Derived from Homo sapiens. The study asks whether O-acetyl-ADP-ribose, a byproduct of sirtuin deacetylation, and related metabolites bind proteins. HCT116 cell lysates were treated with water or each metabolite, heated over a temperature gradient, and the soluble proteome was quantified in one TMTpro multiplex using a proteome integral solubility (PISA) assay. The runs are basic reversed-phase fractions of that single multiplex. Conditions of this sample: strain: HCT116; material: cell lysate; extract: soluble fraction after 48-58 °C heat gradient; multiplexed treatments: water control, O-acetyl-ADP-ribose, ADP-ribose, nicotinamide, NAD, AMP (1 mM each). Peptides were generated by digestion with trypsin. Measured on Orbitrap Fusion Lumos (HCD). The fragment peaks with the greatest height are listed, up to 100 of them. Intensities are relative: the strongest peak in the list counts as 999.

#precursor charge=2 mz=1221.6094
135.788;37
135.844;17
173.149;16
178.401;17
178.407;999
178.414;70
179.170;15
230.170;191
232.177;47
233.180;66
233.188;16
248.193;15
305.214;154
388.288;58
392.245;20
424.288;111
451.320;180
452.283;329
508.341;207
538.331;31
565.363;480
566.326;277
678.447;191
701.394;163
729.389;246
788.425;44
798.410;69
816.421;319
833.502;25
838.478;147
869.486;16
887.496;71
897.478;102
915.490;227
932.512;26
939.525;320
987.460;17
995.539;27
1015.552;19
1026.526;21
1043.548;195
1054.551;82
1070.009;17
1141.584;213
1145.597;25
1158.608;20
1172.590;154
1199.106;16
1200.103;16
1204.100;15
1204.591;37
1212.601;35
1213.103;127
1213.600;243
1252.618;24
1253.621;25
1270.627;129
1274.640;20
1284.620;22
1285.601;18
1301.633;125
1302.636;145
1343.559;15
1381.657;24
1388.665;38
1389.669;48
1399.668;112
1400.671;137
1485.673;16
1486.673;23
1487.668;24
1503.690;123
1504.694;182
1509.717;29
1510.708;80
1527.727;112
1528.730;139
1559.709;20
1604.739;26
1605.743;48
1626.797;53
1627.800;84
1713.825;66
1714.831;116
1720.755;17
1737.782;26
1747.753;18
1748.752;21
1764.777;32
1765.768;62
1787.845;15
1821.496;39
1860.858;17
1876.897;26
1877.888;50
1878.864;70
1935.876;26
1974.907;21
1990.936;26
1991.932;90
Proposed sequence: (tmtpro)-FNYSVQEESDTC(cam)LGGK(tmtpro) (prob. 99%)
Modified residues: a TMTpro tag on the N-terminus, carbamidomethylation on C12 and a TMTpro tag on K16
Monoisotopic mass: 2441.2030 Da
Error: +0.5 ppm
Intensity explained: 76%
Protein: BRCA2 and CDKN1A-interacting protein (BCCIP, Q9P287)
Protein positions: 264-279
Organism: Homo sapiens
Order not fixed by the main ion series: none
Assignments:
565.36: y3
452.28: b1
939.53: y6
816.42: b4
566.33: b2
729.39: b3
1213.60: precursor-17(2+)+i
915.49: b5
1141.58: y8
508.34: y2
1043.55: b6
678.45: y4
1504.69: b10+i
451.32: y1
701.39: a3
1172.59: b7
305.21: cleaved tag
838.48: y5
1302.64: b8+i
1528.73: y11+i
1400.67: y10+i
1270.63: y9
1213.10: precursor-17(2+)
1301.63: b8
1503.69: b10
1714.83: y13+i
1527.73: y11
1399.67: y10
424.29: a1
897.48: b5-18
1627.80: y12+i
1054.55: y7
1510.71: y11-17
887.50: a5
798.41: b4-18
1713.83: y13
1765.77: b12+i
1626.80: y12
1877.89: y14+i
1605.74: b11+i
1389.67: b9+i
788.43: a4
1388.67: b9
1212.60: precursor-18(2+)
1764.78: b12
538.33: a2
1509.72: y11-18
1876.90: y14
1604.74: b11
1990.94: y15
1253.62: y9-18+i
1252.62: y9-18
1381.66: y10-18
1487.67: b10-17+i
1486.67: b10-17
1026.53: b6-17
1748.75: b12-17+i
1015.55: a6
1747.75: b12-17
987.46: y15-17(2+)
1485.67: b10-18